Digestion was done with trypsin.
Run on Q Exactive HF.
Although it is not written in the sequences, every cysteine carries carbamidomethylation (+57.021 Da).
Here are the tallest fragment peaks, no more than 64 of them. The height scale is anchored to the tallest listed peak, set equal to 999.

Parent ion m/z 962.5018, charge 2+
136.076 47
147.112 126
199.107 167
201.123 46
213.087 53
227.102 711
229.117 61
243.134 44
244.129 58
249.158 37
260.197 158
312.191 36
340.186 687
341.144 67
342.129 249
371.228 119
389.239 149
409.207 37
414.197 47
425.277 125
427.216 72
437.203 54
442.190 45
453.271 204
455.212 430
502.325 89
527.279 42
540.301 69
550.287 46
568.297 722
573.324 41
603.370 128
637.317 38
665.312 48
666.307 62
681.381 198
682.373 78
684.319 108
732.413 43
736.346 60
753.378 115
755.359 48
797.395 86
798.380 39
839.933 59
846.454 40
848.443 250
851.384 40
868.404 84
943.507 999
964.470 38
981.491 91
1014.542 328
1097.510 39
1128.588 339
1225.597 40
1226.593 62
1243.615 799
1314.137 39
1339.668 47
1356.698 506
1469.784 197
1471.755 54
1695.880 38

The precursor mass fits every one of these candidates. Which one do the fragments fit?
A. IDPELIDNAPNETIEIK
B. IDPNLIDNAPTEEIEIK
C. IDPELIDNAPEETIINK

The answer is IDPELIDNAPNETIEIK, option A. A count of matched b and y ions gives 20 for A, 7 for B and 15 for C.

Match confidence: 0.99
Annotation: 943.507 y8; 1243.615 y11; 568.297 b5; 227.102 int(PE); 340.186 int(PEL); 1356.698 y12; 455.212 b4; 1128.588 y10; 1014.542 y9; 848.443 y15^2; 342.129 int(DPE); 453.271 int(PELI); 681.381 b6; 1469.784 y13; 199.107 int(PE-CO); 260.197 y2; 389.239 y3; 603.370 y5; 147.112 y1; 371.228 y3-H2O; 684.319 int(PNETIE); 981.491 b9; 502.325 y4; 427.216 a4; 540.301 a5; 341.144 int(PNE); 1226.593 y11-NH3; 229.117 b2; 839.933 y15-NH3^2; 437.203 b4-H2O; 213.087 int(DP); 1339.668 y12-NH3; 414.197 int(IDNA); 550.287 b5-H2O; 201.123 a2; 442.190 int(PNET); 243.134 int(EL); 732.413 y6; 1225.597 y11-H2O; 846.454 y7; 1695.880 y15